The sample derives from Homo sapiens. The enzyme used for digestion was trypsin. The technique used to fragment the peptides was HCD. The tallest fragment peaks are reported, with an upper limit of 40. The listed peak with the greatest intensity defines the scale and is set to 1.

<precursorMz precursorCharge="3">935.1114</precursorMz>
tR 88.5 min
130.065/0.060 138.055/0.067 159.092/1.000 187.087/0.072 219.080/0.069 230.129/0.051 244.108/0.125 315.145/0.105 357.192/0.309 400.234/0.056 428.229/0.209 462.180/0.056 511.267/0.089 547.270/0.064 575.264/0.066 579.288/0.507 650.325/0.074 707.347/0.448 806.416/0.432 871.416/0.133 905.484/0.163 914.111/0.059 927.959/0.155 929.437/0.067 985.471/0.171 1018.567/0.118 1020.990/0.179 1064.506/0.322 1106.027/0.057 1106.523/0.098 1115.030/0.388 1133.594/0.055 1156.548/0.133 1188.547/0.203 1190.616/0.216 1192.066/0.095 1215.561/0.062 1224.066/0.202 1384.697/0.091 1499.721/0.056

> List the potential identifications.
1) LGWAM(ox)TSADLNQDGHGDLVVGAPGYSR (confidence 99%)

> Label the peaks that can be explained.
159.092 imm W
219.080 int(AM(ox))
244.108 int(GW)
315.145 int(GWA)
357.192 b3
400.234 a4
428.229 b4
462.180 int(GWAM(ox))
511.267 b5-CH4SO
547.270 a5
575.264 b5
579.288 y5
650.325 y6
707.347 y7
806.416 y8
871.416 y17++
905.484 y9
927.959 y18++
929.437 precursor-NH3+++
985.471 y19++
1018.567 y10
1020.990 y20++
1064.506 y21++
1106.027 y22-H2O++
1106.523 y22-NH3++
1115.030 y22++
1133.594 y11
1156.548 y23-CH4SO++
1188.547 y23++
1190.616 y12
1192.066 y24-CH4SO++
1215.561 y24-NH3++
1224.066 y24++
1384.697 y14
1499.721 y15

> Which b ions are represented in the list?
b3, b4 and b5.

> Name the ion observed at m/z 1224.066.
That's y24++ at m/z 1224.066, in other words the last 24 residues (AMTSADLNQDGHGDLVVGAPGYSR), charge 2+.

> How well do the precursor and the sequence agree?
The mass error is +3.3 ppm, as the calculated m/z is 935.1083.